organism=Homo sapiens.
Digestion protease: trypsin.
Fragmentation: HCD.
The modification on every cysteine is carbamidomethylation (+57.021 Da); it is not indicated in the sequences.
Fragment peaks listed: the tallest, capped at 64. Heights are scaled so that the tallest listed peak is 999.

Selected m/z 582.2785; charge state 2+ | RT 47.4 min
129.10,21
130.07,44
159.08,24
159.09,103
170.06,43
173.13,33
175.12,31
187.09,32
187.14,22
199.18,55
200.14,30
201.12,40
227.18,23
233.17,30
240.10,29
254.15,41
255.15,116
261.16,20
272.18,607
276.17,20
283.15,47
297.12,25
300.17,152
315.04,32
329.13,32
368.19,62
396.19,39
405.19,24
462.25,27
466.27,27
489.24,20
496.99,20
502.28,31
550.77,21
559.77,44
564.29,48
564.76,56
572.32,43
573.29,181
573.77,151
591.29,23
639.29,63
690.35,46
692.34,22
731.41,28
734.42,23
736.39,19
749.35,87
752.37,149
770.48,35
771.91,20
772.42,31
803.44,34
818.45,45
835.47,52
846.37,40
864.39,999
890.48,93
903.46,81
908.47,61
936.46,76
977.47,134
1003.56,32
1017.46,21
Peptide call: WIN[Deamidated]GTEWTR
Probability: 99%
PTMs: deamidation on N3
Molecular formula: C53H74N14O16
Matched intensity: 52%
Bonds covered: 8 of 8
From protein: C-type lectin domain family 2 member D (CLEC2D, Q9UHP7)
Organism: Homo sapiens
Measured neutral mass: 1162.542 Da
Residues the ladder does not order: none
Peak assignments:
159.08	int GT
159.09	imm. W
175.12	y1
272.18	a2
276.17	y2
300.17	b2
462.25	y3
489.24	y8^2+
573.77	precursor-NH3^2+
591.29	y4
692.34	y5
749.35	y6
846.37	y7-H2O
864.39	y7
977.47	y8